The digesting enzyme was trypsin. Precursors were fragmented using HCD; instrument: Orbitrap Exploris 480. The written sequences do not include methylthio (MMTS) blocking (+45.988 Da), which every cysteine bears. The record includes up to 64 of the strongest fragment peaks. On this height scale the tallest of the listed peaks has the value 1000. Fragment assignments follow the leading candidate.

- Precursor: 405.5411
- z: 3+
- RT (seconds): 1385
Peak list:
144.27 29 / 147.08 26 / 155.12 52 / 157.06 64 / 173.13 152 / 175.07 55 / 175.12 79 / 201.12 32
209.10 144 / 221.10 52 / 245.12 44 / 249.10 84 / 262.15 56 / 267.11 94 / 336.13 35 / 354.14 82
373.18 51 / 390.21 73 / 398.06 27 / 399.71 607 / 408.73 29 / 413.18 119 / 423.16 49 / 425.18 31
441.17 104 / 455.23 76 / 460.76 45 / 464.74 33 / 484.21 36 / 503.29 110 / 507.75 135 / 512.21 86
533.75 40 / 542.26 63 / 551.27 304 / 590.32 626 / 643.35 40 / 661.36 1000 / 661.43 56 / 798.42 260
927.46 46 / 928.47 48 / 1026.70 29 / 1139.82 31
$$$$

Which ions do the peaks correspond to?
175.12: y_1, 262.15: y_2, 390.21: y_3, 503.29: y_4, 590.32: y_5, 661.36: y_6, 798.42: y_7, 399.71: y_7(2+), 927.46: y_8, 507.75: y_9(2+), 551.27: y_10(2+), 201.12: b_2, 245.12: y_2-17, 373.18: y_3-17, 643.35: y_6-18, 455.23: y_8-18(2+), 542.26: y_10-18(2+), 173.13: a_2, 147.08: internal SS-28, 157.06: internal SS-18, 175.07: internal SS, 209.10: internal HA, 249.10: internal EH-18, 267.11: internal EH, 336.13: internal SEH-18, 354.14: internal SEH, 425.18: internal SEHA, 441.17: internal SSEH, 928.47: y_8 iso1

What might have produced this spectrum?
LSSEHASLQSR
Reliability: near certain, 99%

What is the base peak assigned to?
That peak, m/z 661.36, is y_6: the last 6 residues (ASLQSR), charge 1+.

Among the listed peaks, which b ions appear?
b2.